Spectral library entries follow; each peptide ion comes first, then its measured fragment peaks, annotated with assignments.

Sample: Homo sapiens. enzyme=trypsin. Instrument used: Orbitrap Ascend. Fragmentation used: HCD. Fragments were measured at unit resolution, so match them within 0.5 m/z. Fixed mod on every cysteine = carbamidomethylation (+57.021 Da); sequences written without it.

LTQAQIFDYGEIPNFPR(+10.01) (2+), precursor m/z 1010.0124
```text
> 155.02 52
> 197.12 84 = b2-18
> 200.06 62
> 212.12 53
> 230.08 64
> 264.12 48 = y2-18
> 282.19 124 = y2
> 301.15 58
> 311.13 85
> 325.14 155 = b3-18
> 328.14 100
> 343.19 95 = b3
> 396.23 63 = b4-18
> 411.20 50 = y3-18
> 414.21 140 = b4
> 429.23 102 = y3
> 524.29 72 = b5-18
> 525.27 87 = b5-17 or y4-18
> 542.28 147 = b5
> 622.29 94 = y5-18
> 637.42 62 = b6-18
> 638.36 53
> 639.41 84
> 640.37 1000 = y5
> 655.42 91 = b6
> 753.51 303 = y6
> 882.56 69 = y7
> 911.92 68
> 912.76 51
> 939.53 363 = y8
> 962.63 79
> 1102.61 486 = y9
> 1143.81 57
> 1217.61 374 = y10
> 1364.68 967 = y11
> 1365.59 56 = y11+i
> 1477.79 493 = y12
> 1588.77 76 = y13-17
> 1605.81 195 = y13
> 1676.78 186 = y14
```
Posterior probability: 99%

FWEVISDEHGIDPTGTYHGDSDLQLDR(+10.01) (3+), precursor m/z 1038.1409
```text
> 175.10 303
> 185.07 181 = y1
> 306.19 328 = a2
> 334.11 565 = b2
> 423.14 160
> 463.14 656 = b3
> 534.24 127 = a4
> 562.28 264 = b4
> 583.34 247 = y10(2+)
> 654.41 330 = y5
> 743.88 134 = y13(2+)
> 754.34 238 = b13-18(2+)
> 834.07 120 = y15-18(2+) or b15-17(2+)
> 842.97 1000 = y15(2+)
> 851.12 179 = y23(3+)
> 856.49 266 = y7
> 867.44 220
> 884.12 180 = b16-18(2+) or y24(3+)
> 900.32 119 = y16(2+)
> 927.22 156 = y25(3+)
> 971.54 123 = y8
> 985.59 385 = y18(2+)
> 989.20 163 = y26(3+)
> 1028.56 654 = y9
> 1032.26 149 = precursor-18(3+)
> 1054.01 381 = y19(2+)
> 1095.53 134
> 1118.44 155 = y20(2+)
> 1165.53 278 = y10
> 1175.84 124 = y21(2+)
> 1210.52 130 = y22-18(2+)
> 1219.63 547 = y22(2+)
> 1276.22 475 = y23(2+)
> 1325.80 242 = y24(2+)
> 1381.03 112
> 1390.22 313 = y25(2+)
> 1428.70 334 = b12
> 1429.65 158 = y12
> 1684.74 586 = y15
> 1685.81 157 = y15+i
```
Posterior probability: 99%

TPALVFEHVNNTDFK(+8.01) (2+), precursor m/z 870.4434
```text
> 213.01 181
> 226.17 203
> 227.09 153
> 230.10 224
> 242.19 144 = a3
> 260.09 153
> 270.06 396 = b3
> 282.10 195
> 283.17 356
> 284.09 182
> 300.17 259
> 302.11 278 = y2
> 329.12 158
> 355.15 296 = a4
> 365.14 145 = b4-18
> 381.22 145
> 383.23 407 = b4
> 482.31 292 = b5
> 513.21 217
> 626.93 364
> 629.68 182
> 648.27 149
> 706.82 175
> 711.34 149
> 746.40 231 = y6
> 771.41 182 = y13(2+)
> 845.52 160 = y7
> 847.40 198
> 848.34 219
> 852.46 204
> 861.40 161 = precursor-18(2+)
> 900.55 194
> 906.34 144
> 982.49 269 = y8
> 1088.65 364
> 1111.53 232 = y9
> 1149.37 175
> 1258.64 573 = y10
> 1357.68 362 = y11
> 1412.75 1000
```
Posterior probability: 99%

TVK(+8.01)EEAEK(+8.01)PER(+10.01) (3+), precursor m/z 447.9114
```text
> 129.04 119
> 136.17 68
> 137.17 547
> 173.09 728 = a2
> 185.10 172 = y1
> 201.09 139 = b2
> 206.13 60 = y3(2+)
> 215.13 54
> 248.15 122
> 330.03 85
> 343.93 53
> 361.11 55
> 361.96 98
> 374.21 69 = y6(2+)
> 375.22 125
> 381.21 80
> 393.16 95 = y3-18
> 410.19 70
> 411.16 602 = y3
> 412.25 65 = y3+i
> 429.91 114 = y7-18(2+)
> 433.10 67
> 438.63 124 = y7(2+)
> 441.81 97
> 466.20 87 = b4 or b8(2+)
> 494.32 114 = y8-18(2+)
> 503.35 185 = y8(2+)
> 547.37 229 = y4
> 553.26 73
> 562.34 165 = y9-18(2+)
> 571.28 1000 = y9(2+)
> 595.33 98 = b5
> 620.81 103 = y10(2+)
> 652.37 80
> 676.35 106 = y5
> 747.48 124 = y6
> 795.40 58 = b7
> 876.52 198 = y7
> 877.51 57 = y7+i
> 1005.50 240 = y8
```
Posterior probability: 99%